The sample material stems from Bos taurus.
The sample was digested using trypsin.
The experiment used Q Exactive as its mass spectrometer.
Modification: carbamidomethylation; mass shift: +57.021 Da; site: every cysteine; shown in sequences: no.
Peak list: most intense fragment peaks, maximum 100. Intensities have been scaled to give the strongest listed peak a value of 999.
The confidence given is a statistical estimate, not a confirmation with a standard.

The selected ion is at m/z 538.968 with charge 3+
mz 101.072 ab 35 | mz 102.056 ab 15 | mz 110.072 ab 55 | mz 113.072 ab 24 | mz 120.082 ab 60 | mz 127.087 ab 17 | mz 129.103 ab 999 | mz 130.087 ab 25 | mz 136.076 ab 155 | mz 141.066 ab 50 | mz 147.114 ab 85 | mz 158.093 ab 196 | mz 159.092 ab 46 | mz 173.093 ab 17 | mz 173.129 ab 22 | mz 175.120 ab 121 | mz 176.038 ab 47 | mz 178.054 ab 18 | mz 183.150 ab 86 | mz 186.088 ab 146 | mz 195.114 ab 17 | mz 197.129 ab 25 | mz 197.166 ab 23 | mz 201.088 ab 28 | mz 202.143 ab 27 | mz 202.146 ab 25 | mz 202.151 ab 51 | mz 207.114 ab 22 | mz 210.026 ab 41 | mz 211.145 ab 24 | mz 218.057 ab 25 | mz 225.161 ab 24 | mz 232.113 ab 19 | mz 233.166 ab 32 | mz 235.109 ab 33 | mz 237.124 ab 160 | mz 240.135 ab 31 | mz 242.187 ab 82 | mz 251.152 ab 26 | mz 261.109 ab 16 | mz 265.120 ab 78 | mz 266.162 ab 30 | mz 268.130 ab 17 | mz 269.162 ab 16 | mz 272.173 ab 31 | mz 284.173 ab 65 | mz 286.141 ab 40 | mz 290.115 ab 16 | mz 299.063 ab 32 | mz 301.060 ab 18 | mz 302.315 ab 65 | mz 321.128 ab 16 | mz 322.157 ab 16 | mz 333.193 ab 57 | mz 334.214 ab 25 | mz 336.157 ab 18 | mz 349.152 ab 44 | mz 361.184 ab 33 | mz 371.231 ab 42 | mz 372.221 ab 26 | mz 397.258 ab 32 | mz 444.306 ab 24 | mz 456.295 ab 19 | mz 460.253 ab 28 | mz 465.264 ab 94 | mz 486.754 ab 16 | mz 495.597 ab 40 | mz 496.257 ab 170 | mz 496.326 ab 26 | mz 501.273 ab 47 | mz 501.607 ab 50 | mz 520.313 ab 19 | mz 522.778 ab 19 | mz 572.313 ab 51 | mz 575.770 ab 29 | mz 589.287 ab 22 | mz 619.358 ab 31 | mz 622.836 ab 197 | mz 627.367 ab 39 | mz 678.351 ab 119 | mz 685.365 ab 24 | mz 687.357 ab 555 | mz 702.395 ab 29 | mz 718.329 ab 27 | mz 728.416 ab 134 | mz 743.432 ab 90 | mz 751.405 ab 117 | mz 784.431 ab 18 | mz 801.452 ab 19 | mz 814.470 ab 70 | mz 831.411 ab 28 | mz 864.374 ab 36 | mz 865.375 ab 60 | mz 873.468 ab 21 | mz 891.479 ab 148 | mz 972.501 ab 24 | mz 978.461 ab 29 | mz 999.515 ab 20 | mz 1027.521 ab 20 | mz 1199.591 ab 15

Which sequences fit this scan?
IKETVDQVEELRR (confidence 0.99)

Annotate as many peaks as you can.
* 175.120 = y1
* 444.306 = y3
* 702.395 = y5
* 465.264 = y7++
* 522.778 = y8++
* 572.313 = y9++
* 622.836 = y10++
* 687.357 = y11++
* 751.405 = y12++
* 501.273 = y12+++
* 242.187 = b2
* 371.231 = b3
* 158.093 = y1-NH3
* 685.365 = y5-NH3
* 784.431 = y6-NH3
* 1027.521 = y8-NH3
* 678.351 = y11-H2O++
* 225.161 = b2-NH3
* 101.072 = Q immonium
* 102.056 = E immonium
* 501.607 = y12+++ iso1